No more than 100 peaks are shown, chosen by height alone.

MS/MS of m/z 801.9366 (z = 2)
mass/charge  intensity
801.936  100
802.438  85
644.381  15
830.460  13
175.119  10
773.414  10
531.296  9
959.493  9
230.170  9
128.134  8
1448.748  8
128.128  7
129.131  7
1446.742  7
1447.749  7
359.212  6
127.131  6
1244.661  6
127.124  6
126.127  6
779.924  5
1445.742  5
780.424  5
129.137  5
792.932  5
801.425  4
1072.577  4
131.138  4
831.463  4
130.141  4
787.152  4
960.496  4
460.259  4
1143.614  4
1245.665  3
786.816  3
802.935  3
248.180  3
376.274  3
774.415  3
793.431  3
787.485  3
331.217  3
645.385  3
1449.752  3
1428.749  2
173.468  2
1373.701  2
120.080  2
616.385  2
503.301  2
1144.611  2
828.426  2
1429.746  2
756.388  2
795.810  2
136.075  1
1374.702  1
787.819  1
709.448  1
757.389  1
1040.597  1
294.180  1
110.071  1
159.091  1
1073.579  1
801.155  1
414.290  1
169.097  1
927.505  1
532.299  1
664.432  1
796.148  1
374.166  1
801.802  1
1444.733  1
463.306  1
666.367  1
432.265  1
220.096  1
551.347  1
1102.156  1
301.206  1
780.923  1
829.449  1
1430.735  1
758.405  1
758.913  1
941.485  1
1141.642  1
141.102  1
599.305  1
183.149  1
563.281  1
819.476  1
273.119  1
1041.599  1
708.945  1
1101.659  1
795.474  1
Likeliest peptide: [TMT6plex]-ETAIWPLTATDR
Posterior probability: 0.99
Modifications: a TMT 6/10/11-plex tag on the N-terminus; Calculated mass: 1601.8616 Da; Mass error: -1.8 ppm; Share of listed intensity explained: 79%; Cleavages seen: 9 of 11; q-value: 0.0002; Measured neutral mass: 1601.859 Da
Assignments: 126.127 -> reporter ion | 127.124 -> reporter ion | 127.131 -> reporter ion | 128.128 -> reporter ion | 128.134 -> reporter ion | 129.131 -> reporter ion | 129.137 -> reporter ion | 130.141 -> reporter ion | 131.138 -> reporter ion | 159.091 -> immonium W | 175.119 -> y1 | 230.170 -> tag ion | 273.119 -> y2-NH3 | 331.217 -> a1 | 359.212 -> b1 | 374.166 -> y3-NH3 | 432.265 -> a2 | 460.259 -> b2 | 503.301 -> a3 | 531.296 -> b3 | 532.299 -> b3 13C | 563.281 -> y5 | 599.305 -> int PLTATD | 616.385 -> a4 | 644.381 -> b4 | 645.385 -> b4 13C | 756.388 -> y7-NH3 | 757.389 -> y7-NH3 13C | 773.414 -> y7 | 774.415 -> y7 13C | 792.932 -> precursor-H2O++ | 793.431 -> precursor-H2O++ 13C | 801.936 -> precursor++ | 802.438 -> precursor++ 13C | 802.935 -> precursor++ 13C2 | 830.460 -> b5 | 831.463 -> b5 13C | 927.505 -> b6 | 941.485 -> y8-H2O | 959.493 -> y8 | 960.496 -> y8 13C | 1040.597 -> b7 | 1041.599 -> b7 13C | 1072.577 -> y9 | 1073.579 -> y9 13C | 1141.642 -> b8 | 1143.614 -> y10 | 1144.611 -> y10 13C | 1244.661 -> y11 | 1245.665 -> y11 13C | 1428.749 -> b11 | 1429.746 -> b11 13C

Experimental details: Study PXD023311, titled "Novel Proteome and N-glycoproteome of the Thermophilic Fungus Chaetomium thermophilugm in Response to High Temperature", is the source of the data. Material from Thermochaetoides thermophila was analysed. Recorded for this sample: strain: CGMCC 3.17990; material: mycelium; medium: CCM medium; time: 3 days growth; temperature: 30, 50 and 55 °C mixed in one TMT set; fraction: 3. Proteins were digested with trypsin. Fragmentation by HCD; spectra measured on Q Exactive Plus.